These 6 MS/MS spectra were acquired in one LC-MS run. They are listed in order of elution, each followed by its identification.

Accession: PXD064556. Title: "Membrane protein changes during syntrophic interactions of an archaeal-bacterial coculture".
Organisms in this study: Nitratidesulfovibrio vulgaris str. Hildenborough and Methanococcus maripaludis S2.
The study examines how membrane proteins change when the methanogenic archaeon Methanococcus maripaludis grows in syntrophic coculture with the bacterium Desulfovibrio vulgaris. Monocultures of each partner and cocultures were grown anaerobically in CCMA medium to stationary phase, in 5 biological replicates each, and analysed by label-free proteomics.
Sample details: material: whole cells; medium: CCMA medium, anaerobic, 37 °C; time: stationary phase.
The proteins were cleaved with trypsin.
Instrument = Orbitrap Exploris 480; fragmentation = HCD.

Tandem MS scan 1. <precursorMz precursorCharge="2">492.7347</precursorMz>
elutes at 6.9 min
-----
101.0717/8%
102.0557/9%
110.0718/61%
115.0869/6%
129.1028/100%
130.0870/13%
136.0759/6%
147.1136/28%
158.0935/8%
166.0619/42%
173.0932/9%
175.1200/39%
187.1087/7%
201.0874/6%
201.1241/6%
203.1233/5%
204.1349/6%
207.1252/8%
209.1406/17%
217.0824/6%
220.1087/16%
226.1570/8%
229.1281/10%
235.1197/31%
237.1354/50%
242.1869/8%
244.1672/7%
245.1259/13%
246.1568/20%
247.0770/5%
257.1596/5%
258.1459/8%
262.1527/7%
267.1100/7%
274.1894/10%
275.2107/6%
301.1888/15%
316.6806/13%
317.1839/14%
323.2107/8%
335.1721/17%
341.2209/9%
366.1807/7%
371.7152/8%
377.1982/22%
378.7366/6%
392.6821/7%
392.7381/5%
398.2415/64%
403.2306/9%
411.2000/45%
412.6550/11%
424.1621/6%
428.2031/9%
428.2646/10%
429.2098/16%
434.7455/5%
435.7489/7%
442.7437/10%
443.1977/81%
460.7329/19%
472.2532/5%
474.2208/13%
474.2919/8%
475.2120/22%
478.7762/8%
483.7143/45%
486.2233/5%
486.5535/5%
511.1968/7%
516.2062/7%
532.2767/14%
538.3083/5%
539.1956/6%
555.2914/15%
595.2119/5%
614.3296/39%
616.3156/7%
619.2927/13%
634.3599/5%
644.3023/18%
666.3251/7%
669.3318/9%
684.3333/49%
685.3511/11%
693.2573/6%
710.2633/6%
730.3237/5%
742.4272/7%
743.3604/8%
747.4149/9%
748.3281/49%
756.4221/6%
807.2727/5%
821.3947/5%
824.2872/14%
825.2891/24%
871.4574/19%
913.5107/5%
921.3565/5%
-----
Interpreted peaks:
m/z 187.1087: y2
m/z 472.2532: y4
m/z 619.2927: y5
m/z 748.3281: y6
m/z 443.1977: y7²⁺
m/z 237.1354: b2
m/z 366.1807: b3
m/z 555.2914: y5-CH4SO
m/z 684.3333: y6-CH4SO
m/z 730.3237: y6-H2O
m/z 821.3947: y7-CH4SO
m/z 411.2000: y7-CH4SO²⁺
m/z 209.1406: a2
m/z 460.7329: precursor-CH4SO²⁺
m/z 102.0557: E immonium
m/z 110.0718: H immonium
First choice: VHEM[Oxidation]ERPA
Est. probability: 0.99
Lower-ranked matches: none in contention
Chemical formula: C40H65N13O14S | Explained intensity: 29% | Source protein: CBS domain protein/ACT domain protein (DVU_2774, Q727T0)

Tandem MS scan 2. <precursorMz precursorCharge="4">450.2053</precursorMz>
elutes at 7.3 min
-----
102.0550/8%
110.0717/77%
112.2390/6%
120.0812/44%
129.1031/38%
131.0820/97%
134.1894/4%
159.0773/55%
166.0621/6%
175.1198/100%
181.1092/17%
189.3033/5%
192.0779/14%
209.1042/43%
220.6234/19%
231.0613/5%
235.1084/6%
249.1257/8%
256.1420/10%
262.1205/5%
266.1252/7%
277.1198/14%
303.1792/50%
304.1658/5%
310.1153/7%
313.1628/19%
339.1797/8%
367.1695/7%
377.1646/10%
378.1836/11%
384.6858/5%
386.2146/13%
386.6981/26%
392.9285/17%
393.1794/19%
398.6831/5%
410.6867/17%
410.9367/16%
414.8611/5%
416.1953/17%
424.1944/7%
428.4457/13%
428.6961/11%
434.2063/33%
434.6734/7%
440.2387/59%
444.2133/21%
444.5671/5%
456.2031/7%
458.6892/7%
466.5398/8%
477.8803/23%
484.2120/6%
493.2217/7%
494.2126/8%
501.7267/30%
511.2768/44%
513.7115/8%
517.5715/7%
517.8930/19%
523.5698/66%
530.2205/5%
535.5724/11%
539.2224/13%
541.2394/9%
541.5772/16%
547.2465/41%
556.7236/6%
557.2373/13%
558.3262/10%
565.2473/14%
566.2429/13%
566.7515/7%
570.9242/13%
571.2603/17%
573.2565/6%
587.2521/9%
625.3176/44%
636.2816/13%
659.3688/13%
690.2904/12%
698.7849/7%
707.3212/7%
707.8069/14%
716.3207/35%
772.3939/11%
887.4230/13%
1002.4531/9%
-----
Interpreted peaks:
m/z 175.1198: y1
m/z 303.1792: y2
m/z 440.2387: y3
m/z 220.6234: y3²⁺
m/z 511.2768: y4
m/z 256.1420: y4²⁺
m/z 625.3176: y5
m/z 313.1628: y5²⁺
m/z 772.3939: y6
m/z 386.6981: y6²⁺
m/z 887.4230: y7
m/z 444.2133: y7²⁺
m/z 1002.4531: y8
m/z 501.7267: y8²⁺
m/z 566.2429: y9²⁺
m/z 716.3207: y12²⁺
m/z 477.8803: y12³⁺
m/z 523.5698: y13³⁺
m/z 392.9285: y13⁴⁺
m/z 547.2465: y14³⁺
m/z 410.6867: y14⁴⁺
m/z 570.9242: y15³⁺
m/z 428.4457: y15⁴⁺
m/z 159.0773: b2
m/z 367.1695: b4
m/z 424.1944: b5
m/z 539.2224: b6
m/z 398.6831: b8²⁺
m/z 266.1252: b8³⁺
m/z 456.2031: b9²⁺
m/z 513.7115: b10²⁺
m/z 587.2521: b11²⁺
m/z 378.1836: y6-NH3²⁺
m/z 557.2373: y9-H2O²⁺
m/z 707.3212: y12-H2O²⁺
m/z 707.8069: y12-NH3²⁺
m/z 131.0820: a2
m/z 339.1797: a4
m/z 181.1092: int(AH-CO)
m/z 209.1042: int(AH)
m/z 231.0613: int(DD)
m/z 262.1205: int(FN)
m/z 310.1153: int(HGD)
m/z 102.0550: E immonium
m/z 110.0717: H immonium
m/z 120.0812: F immonium
m/z 393.1794: y13⁴⁺ M+1
m/z 410.9367: y14⁴⁺ M+1
m/z 428.6961: y15⁴⁺ M+1
m/z 571.2603: y15³⁺ M+1
First choice: SAAHGDKEDDFNAHQR
Est. probability: 0.99
Lower-ranked matches: none in contention
Chemical formula: C73H108N26O28 | Explained intensity: 76% | Source protein: Porin (DVU_0273, Q72FE1)

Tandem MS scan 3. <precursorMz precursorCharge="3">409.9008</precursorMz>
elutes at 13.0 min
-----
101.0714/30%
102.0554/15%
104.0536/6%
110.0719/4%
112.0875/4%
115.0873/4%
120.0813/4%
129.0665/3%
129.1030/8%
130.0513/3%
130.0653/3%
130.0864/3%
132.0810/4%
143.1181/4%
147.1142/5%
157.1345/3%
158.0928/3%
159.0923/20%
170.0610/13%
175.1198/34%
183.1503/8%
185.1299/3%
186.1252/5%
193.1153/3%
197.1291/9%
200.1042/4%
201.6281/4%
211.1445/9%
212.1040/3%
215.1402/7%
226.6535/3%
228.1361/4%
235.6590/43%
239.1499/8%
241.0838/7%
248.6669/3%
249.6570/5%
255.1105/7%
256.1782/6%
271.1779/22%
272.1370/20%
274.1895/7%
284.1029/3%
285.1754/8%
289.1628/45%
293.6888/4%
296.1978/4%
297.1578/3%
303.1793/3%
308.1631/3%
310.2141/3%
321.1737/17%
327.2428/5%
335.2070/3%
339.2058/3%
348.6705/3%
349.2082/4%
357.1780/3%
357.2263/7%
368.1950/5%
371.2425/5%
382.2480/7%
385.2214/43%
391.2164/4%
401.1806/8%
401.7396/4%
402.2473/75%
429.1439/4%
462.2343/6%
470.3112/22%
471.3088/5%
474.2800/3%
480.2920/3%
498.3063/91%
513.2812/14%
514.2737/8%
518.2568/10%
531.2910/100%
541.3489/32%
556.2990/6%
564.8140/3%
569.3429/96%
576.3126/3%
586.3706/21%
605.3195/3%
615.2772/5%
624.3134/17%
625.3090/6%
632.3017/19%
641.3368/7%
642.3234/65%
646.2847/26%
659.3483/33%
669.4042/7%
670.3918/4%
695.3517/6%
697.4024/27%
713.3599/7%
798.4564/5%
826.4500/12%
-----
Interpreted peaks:
m/z 175.1198: y1
m/z 289.1628: y2
m/z 402.2473: y3
m/z 201.6281: y3²⁺
m/z 531.2910: y4
m/z 659.3483: y5
m/z 564.8140: y9²⁺
m/z 256.1782: b2
m/z 385.2214: b3
m/z 193.1153: b3²⁺
m/z 498.3063: b4
m/z 249.6570: b4²⁺
m/z 569.3429: b5
m/z 285.1754: b5²⁺
m/z 697.4024: b6
m/z 349.2082: b6²⁺
m/z 826.4500: b7
m/z 158.0928: y1-NH3
m/z 272.1370: y2-NH3
m/z 513.2812: y4-H2O
m/z 641.3368: y5-H2O
m/z 642.3234: y5-NH3
m/z 321.1737: y5-H2O²⁺
m/z 713.3599: y6-NH3
m/z 556.2990: y9-NH3²⁺
m/z 239.1499: b2-NH3
m/z 120.0813: b2-NH3²⁺
m/z 368.1950: b3-NH3
m/z 480.2920: b4-H2O
m/z 357.2263: a3
m/z 470.3112: a4
m/z 541.3489: a5
m/z 669.4042: a6
m/z 798.4564: a7
m/z 157.1345: int(LA-CO)
m/z 185.1299: int(LA)
m/z 200.1042: int(AQ)
m/z 228.1361: int(IN)
m/z 357.1780: int(EIN)
m/z 101.0714: Q immonium
m/z 102.0554: E immonium
m/z 112.0875: R-NH3 immonium
First choice: VRELAQEINR
Est. probability: 0.99
Lower-ranked matches: none in contention
Chemical formula: C51H90N18O17 | Explained intensity: 68% | Source protein: Hypoxanthine phosphoribosyltransferase (hpt, Q72BP6)

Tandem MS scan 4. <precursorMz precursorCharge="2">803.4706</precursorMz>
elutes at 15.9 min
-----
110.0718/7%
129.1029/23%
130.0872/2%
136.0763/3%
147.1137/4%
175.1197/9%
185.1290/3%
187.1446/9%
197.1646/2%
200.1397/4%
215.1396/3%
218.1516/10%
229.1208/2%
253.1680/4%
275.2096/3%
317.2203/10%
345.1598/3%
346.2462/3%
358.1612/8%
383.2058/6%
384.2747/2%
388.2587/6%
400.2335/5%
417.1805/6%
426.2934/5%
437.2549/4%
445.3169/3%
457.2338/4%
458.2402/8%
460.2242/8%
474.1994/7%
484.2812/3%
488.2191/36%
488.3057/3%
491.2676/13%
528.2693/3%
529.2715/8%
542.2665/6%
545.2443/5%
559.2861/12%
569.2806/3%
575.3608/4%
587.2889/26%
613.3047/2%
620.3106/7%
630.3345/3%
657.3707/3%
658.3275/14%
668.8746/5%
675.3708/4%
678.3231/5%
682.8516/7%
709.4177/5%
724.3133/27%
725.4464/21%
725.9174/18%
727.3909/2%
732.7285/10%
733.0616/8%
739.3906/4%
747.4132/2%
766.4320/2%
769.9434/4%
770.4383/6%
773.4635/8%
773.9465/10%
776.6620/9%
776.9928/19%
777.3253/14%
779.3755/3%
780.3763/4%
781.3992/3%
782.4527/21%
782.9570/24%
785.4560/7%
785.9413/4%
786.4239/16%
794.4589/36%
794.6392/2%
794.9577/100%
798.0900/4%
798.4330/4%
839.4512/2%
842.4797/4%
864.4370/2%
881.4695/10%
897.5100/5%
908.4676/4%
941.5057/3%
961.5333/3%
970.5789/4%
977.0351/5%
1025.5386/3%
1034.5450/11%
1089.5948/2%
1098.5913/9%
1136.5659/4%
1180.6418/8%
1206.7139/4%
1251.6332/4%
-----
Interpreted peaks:
m/z 175.1197: y1
m/z 400.2335: y3
m/z 897.5100: y8
m/z 1180.6418: y11
m/z 668.8746: y12²⁺
m/z 426.2934: b3
m/z 709.4177: b6
m/z 766.4320: b7
m/z 881.4695: b8
m/z 1206.7139: b11
m/z 383.2058: y3-NH3
m/z 253.1680: b2-NH3
m/z 864.4370: b8-NH3
m/z 794.4589: precursor-H2O²⁺
m/z 794.9577: precursor-NH3²⁺
First choice: LRRPGEGDIIVPQR
Est. probability: 0.99
Lower-ranked matches: none in contention
Chemical formula: C69H120N24O20 | Explained intensity: 25% | Source protein: Anaerobic glycerol-3-phosphate dehydrogenase, subunit A, truncation (DVU_2673, Q728D0)

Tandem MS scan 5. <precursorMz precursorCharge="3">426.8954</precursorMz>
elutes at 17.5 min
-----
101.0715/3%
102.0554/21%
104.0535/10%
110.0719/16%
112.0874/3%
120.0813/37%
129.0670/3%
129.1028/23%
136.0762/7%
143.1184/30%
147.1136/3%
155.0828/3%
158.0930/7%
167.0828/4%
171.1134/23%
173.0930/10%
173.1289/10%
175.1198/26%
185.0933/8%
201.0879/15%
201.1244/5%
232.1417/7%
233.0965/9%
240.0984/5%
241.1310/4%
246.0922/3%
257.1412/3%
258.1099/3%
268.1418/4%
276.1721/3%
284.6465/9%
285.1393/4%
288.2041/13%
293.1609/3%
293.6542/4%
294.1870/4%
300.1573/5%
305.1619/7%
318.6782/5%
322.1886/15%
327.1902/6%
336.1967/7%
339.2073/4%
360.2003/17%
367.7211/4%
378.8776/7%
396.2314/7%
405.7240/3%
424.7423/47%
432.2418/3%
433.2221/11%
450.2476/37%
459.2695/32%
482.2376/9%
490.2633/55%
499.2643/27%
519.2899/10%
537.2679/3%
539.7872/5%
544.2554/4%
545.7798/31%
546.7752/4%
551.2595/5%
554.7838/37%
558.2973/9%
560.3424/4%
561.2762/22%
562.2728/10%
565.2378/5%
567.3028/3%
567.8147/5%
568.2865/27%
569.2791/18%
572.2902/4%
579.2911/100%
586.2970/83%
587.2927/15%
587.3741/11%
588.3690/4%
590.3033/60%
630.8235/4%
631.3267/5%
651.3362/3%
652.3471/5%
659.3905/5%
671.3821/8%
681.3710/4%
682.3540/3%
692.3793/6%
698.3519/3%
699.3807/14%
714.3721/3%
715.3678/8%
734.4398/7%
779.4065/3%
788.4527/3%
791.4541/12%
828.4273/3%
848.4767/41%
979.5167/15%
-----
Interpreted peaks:
m/z 175.1198: y1
m/z 232.1417: y2
m/z 360.2003: y3
m/z 459.2695: y4
m/z 294.1870: y5²⁺
m/z 734.4398: y6
m/z 367.7211: y6²⁺
m/z 791.4541: y7
m/z 396.2314: y7²⁺
m/z 848.4767: y8
m/z 424.7423: y8²⁺
m/z 979.5167: y9
m/z 490.2633: y9²⁺
m/z 554.7838: y10²⁺
m/z 590.3033: y11²⁺
m/z 171.1134: b2
m/z 300.1573: b3
m/z 158.0930: y1-NH3
m/z 545.7798: y10-H2O²⁺
m/z 143.1184: a2
m/z 173.0930: int(AE-CO)
m/z 201.0879: int(AE)
m/z 246.0922: int(MGG)
m/z 276.1721: int(FK)
m/z 101.0715: Q immonium
m/z 102.0554: E immonium
m/z 104.0535: M immonium
m/z 112.0874: R-NH3 immonium
m/z 120.0813: F immonium
First choice: VAEMGGFKVQGR
Est. probability: 0.99
Lower-ranked matches: none in contention
Chemical formula: C55H91N17O16S | Explained intensity: 45% | Source protein: 3-methyl-2-oxobutanoate hydroxymethyltransferase (panB, Q729A6)

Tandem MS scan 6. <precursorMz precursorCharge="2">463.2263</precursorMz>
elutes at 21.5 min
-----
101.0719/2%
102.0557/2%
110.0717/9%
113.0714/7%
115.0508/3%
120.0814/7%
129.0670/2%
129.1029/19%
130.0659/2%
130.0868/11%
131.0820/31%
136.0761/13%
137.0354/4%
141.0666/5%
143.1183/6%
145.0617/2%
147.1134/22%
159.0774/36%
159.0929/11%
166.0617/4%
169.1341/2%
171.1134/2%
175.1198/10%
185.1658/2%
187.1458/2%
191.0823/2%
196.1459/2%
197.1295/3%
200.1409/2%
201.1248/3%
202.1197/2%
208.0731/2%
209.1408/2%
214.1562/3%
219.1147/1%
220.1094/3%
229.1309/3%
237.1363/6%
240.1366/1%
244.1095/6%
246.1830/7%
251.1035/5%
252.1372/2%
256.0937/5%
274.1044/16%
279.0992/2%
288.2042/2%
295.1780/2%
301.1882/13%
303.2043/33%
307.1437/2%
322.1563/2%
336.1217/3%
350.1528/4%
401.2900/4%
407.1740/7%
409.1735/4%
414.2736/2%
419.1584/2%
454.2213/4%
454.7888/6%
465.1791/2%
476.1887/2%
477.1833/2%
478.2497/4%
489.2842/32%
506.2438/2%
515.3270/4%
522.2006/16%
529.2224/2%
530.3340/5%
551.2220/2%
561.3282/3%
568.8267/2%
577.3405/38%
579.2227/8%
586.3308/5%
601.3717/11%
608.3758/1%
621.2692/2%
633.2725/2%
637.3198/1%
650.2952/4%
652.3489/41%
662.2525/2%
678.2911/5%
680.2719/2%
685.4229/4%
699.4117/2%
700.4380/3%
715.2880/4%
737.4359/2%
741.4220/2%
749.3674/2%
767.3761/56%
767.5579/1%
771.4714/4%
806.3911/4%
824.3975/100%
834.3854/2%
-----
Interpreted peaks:
m/z 147.1134: y1
m/z 246.1830: y2
m/z 303.2043: y3
m/z 489.2842: y4
m/z 652.3489: y5
m/z 767.3761: y6
m/z 824.3975: y7
m/z 159.0774: b2
m/z 274.1044: b3
m/z 680.2719: b6
m/z 129.1029: y1-H2O
m/z 130.0868: y1-NH3
m/z 749.3674: y6-H2O
m/z 806.3911: y7-H2O
m/z 141.0666: b2-H2O
m/z 256.0937: b3-H2O
m/z 419.1584: b4-H2O
m/z 131.0820: a2
m/z 454.2213: precursor-H2O²⁺
m/z 244.1095: int(WG)
m/z 251.1035: int(DY-CO)
m/z 279.0992: int(DY)
m/z 322.1563: int(YW-CO)
m/z 336.1217: int(GDY)
m/z 350.1528: int(YW)
m/z 407.1740: int(YWG)
m/z 465.1791: int(DYW)
m/z 506.2438: int(YWGV)
m/z 522.2006: int(GDYW)
m/z 136.0761: Y immonium
m/z 159.0929: W immonium
First choice: TGDYWGVK
Est. probability: 0.99
Lower-ranked matches: none in contention
Chemical formula: C43H60N10O13 | Explained intensity: 65% | Source protein: Putative mechanosensitive ion channel (MMP1486, Q6LX66)